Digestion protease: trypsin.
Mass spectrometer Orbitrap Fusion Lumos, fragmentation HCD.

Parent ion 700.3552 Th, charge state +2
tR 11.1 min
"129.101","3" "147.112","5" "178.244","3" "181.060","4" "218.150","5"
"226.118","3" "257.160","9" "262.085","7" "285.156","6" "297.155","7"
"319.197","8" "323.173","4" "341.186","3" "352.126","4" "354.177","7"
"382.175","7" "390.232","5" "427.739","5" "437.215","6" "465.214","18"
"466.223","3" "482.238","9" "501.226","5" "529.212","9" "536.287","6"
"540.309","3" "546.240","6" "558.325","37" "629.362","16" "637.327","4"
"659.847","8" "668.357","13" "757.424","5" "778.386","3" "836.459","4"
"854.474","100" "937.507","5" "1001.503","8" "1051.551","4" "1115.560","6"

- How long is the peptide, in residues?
  Length: 15 residues.

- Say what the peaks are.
  y1 +K = 147.112; y2 +A = 218.150; y3 +T = 319.197; y4 +A = 390.232; y6 +PA = 558.325; y7 +A = 629.362; y8 +Q = 757.424; y9 +P = 854.474; y9 2+ = 427.739; y10 +M(ox) = 1001.503; y11 +N = 1115.560; b4 = 285.156; b6 +NM(ox) = 546.240; y1-H2O = 129.101; y6-H2O = 540.309; y9-H2O = 836.459; y10-CH4SO = 937.507; y11-CH4SO = 1051.551; b5-NH3 = 382.175; b6-CH4SO = 482.238; b6-NH3 = 529.212; b9-CH4SO = 778.386; a4 = 257.160; p-CH4SO 2+ = 668.357; internal PQ = 226.118; internal NM(ox) = 262.085; internal PQA = 297.155

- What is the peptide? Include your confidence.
  GGGLNM(ox)PQAPAATAK 0.99

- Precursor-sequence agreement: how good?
  We calculate m/z 700.3536, so the error is +2.4 ppm.

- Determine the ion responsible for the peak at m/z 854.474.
  m/z 854.474 = y9; the last 9 residues (PQAPAATAK), charge 1+.